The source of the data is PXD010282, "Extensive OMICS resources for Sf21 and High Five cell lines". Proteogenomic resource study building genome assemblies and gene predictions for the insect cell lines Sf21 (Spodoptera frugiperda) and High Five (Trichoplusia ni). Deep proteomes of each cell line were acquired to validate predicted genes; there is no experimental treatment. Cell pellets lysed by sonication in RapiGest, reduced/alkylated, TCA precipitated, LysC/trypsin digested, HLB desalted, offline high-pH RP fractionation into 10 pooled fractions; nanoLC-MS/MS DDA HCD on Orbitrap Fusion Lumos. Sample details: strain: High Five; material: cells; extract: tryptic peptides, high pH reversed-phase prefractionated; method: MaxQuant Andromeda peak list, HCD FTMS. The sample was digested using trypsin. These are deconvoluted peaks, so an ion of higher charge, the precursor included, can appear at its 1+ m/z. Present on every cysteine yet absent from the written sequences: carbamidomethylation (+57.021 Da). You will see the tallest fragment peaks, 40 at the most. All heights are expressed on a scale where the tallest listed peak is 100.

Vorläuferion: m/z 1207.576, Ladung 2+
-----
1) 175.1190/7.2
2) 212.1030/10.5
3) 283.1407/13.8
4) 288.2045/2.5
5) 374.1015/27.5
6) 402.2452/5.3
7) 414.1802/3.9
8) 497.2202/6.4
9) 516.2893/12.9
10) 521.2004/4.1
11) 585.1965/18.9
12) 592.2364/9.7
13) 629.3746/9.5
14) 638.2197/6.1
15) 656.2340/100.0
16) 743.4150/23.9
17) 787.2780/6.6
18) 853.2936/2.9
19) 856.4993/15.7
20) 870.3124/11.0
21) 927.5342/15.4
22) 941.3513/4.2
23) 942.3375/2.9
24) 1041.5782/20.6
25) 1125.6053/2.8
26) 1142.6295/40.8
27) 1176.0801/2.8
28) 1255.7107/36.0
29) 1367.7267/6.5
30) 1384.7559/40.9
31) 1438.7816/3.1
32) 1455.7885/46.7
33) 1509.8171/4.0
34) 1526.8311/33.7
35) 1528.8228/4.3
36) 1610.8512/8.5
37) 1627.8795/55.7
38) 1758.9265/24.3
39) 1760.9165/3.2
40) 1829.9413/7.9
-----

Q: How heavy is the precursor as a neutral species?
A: The calculation (m/z − 1.00728) × 2 returns 2413.137 Da.

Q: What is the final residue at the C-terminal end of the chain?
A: R, that is, arginine.

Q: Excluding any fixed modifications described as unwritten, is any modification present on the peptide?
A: Yes. To report: cyclisation to pyroglutamate on the N-terminus and oxidation on M3.

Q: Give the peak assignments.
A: 175.1190 y1, 212.1030 internal PN, 283.1407 internal PNA, 288.2045 y2, 374.1015 b3, 402.2452 y3, 414.1802 internal PNAM, 516.2893 y4, 521.2004 b5-CH4SO, 585.1965 b5, 592.2364 b6-CH4SO, 629.3746 y5, 638.2197 b6-H2O, 656.2340 b6, 743.4150 y6, 787.2780 b7, 856.4993 y7, 870.3124 b8-H2O, 927.5342 y8, 941.3513 b9-H2O, 942.3375 b9-NH3, 1041.5782 y9, 1125.6053 y10-NH3, 1142.6295 y10, 1255.7107 y11, 1367.7267 y12-NH3, 1384.7559 y12, 1455.7885 y13, 1526.8311 y14, 1610.8512 y15-NH3, 1627.8795 y15, 1758.9265 y16, 1829.9413 y17

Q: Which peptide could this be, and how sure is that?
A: (-17.03)-QDM(+15.99)PNAMTAAELTNALNLNNLR (confident)